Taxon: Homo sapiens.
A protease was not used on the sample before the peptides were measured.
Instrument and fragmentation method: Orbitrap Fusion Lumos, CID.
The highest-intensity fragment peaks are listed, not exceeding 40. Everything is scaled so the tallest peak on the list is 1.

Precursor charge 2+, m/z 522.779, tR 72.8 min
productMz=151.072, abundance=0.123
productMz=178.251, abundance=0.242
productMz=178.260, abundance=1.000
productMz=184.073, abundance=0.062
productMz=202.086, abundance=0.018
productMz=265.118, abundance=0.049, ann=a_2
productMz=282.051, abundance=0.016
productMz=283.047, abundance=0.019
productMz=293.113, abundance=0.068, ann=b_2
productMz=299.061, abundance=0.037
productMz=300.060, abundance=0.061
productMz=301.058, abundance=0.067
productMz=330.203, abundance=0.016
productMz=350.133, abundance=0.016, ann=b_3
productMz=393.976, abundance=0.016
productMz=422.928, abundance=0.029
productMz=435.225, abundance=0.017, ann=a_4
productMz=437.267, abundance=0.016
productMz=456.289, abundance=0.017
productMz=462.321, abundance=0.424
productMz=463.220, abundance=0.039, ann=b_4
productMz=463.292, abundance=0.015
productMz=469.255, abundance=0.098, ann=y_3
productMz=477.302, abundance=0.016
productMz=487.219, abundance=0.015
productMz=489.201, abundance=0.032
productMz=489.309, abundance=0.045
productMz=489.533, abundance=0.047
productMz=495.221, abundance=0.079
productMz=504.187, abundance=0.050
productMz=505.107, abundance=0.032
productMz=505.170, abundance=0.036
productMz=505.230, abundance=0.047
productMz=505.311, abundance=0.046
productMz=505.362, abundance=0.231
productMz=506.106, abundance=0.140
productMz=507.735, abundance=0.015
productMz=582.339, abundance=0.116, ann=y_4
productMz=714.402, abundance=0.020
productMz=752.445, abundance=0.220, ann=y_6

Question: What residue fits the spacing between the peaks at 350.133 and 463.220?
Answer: Difference 113.087, in line with leucine or isoleucine (L/I) (residue mass 113.084).

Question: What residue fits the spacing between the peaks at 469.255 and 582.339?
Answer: A difference of 113.084 is observed; it matches leucine or isoleucine (L/I), residue mass 113.084.

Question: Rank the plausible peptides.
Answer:
  YEGLIFRF - very high